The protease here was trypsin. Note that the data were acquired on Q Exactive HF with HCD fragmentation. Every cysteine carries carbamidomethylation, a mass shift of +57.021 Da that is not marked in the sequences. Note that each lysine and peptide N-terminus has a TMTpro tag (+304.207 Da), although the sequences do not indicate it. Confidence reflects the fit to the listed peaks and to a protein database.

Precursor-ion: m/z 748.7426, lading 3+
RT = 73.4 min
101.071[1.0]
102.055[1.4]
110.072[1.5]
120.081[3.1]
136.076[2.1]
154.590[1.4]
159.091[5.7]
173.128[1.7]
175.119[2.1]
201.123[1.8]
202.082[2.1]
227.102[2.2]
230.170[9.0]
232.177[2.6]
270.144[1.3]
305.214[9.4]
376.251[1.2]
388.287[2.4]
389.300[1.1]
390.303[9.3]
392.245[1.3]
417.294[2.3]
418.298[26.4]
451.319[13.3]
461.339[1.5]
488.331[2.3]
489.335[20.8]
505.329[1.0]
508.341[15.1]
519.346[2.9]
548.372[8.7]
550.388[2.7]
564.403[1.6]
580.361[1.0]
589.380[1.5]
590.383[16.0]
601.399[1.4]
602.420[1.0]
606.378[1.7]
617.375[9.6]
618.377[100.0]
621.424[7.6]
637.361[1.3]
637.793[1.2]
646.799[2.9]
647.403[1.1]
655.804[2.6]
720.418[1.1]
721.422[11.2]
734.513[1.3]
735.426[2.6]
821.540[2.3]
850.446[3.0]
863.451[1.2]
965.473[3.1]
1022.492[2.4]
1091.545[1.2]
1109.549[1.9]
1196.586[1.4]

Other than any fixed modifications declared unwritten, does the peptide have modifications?
Negative.

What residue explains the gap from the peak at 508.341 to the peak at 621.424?
The gap is 113.083, which matches leucine or isoleucine (L/I), residue mass 113.084.

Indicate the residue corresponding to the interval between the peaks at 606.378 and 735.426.
The interval measures 129.048 and matches glutamate (E), residue mass 129.043.

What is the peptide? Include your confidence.
ITSEDDGSNSLSILGK, 0.99

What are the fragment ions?
y1 451.32 | y2 508.34 | y3 621.42 | y4 734.51 | y5 821.54 | y14(2+) 863.45 | b1 418.30 | b2 519.35 | b3 606.38 | b4 735.43 | b5 850.45 | b6 965.47 | b7 1022.49 | a1 390.30 | immonium E 102.06 | intact tag 305.21

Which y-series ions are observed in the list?
y1, y2, y3, y4, y5 and y14.

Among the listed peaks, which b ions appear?
b1, b2, b3, b4, b5, b6 and b7.

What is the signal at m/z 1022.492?
m/z 1022.492 is labelled b7, which refers to the first 7 residues (ITSEDDG), charge 1+.